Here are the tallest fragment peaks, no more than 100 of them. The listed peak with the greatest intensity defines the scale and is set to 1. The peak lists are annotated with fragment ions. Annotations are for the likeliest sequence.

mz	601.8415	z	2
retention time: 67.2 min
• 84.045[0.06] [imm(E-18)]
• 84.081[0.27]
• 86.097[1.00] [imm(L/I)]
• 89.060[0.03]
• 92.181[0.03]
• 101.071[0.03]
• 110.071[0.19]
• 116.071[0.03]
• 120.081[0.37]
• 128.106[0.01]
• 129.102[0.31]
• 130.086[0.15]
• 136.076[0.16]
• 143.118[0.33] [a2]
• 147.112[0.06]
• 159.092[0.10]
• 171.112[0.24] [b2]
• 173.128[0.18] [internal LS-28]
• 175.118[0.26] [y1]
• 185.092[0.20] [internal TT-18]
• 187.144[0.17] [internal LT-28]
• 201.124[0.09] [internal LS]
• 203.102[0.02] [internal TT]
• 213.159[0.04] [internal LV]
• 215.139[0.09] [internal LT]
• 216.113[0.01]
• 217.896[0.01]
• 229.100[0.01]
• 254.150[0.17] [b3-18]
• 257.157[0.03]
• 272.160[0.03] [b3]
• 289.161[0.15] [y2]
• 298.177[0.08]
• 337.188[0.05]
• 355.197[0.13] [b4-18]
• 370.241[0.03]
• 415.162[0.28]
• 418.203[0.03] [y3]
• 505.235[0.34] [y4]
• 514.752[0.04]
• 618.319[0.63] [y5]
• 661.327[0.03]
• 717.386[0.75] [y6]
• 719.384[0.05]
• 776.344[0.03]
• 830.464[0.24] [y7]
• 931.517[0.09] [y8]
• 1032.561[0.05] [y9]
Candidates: {"GLTTLVLSENR": "99%"}
Elemental formula: C51H91N15O18 | Mass error: +1.5 ppm | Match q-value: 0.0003 | Neutral mass: 1201.668 Da

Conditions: The analysed material came from Arabidopsis thaliana. Sample conditions: strain: Col-0; material: roots; treatment: naphthyl acetic acid; dose: 5 µM; time: 3 days after treatment (17 days growth); medium: 0.3x Murashige and Skoog, 1% sucrose, liquid; extract: anti-GFP co-immunoprecipitation of crosslinked microsomes. The digest was prepared with trypsin. For these measurements the instrument was Q Exactive.